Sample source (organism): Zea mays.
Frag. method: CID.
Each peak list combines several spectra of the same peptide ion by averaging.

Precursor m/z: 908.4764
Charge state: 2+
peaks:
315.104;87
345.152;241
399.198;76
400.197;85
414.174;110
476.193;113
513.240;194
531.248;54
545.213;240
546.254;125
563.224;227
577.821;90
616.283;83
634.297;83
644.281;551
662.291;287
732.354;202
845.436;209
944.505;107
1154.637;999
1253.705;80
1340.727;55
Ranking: {"MVNMSVPIVLSVGDAQR": "99%"}
Modifications: none | Elemental formula: C77H134N22O24S2 | Cleavages seen: 8 of 16 | Order not fixed by the main ion series: M1-N3, P7-I8, S11-V12, G13-R17
Identified fragments: 345.152 [b3]; 476.193 [b4]; 545.213 [b5-H2O]; 546.254 [y5]; 563.224 [b5]; 577.821 [y11²⁺]; 634.297 [a6]; 644.281 [b6-H2O]; 662.291 [b6]; 732.354 [y7]; 845.436 [y8]; 944.505 [y9]; 1154.637 [y11]; 1253.705 [y12]; 1340.727 [y13]